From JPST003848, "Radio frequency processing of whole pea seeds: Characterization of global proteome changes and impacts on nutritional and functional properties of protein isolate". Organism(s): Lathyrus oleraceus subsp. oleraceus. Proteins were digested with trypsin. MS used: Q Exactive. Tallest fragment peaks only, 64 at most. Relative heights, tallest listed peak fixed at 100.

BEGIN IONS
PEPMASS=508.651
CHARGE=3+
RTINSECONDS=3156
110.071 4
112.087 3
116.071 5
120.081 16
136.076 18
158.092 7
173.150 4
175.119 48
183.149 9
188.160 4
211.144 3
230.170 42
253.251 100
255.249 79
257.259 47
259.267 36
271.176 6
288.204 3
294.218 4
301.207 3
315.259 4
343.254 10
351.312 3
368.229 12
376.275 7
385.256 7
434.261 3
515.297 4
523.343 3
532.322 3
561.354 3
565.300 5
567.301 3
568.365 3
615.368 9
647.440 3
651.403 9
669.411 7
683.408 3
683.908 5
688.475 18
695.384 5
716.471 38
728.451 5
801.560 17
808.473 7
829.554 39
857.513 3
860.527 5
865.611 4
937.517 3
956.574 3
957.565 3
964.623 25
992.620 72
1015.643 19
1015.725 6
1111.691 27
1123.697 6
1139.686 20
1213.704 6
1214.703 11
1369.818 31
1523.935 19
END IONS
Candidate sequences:
1) (+229.16)-K(+229.16)EIYFPLR - 99%
Mods: a TMT 6/10/11-plex tag on the N-terminus and a TMT 6/10/11-plex tag on K1
Matched intensity: 49%
Labelled peaks:
* 112.087 = imm. R-17
* 120.081 = imm. F
* 136.076 = imm. Y
* 158.092 = y1-17
* 175.119 = y1
* 230.170 = cleaved tag
* 271.176 = y2-17
* 288.204 = y2
* 294.218 = b1^2
* 368.229 = y3-17
* 385.256 = y3
* 515.297 = y4-17
* 532.322 = y4
* 688.475 = a2
* 695.384 = y5
* 716.471 = b2
* 801.560 = a3
* 808.473 = y6
* 829.554 = b3
* 937.517 = y7
* 964.623 = a4
* 992.620 = b4
* 1111.691 = a5
* 1139.686 = b5
* 1523.935 = precursor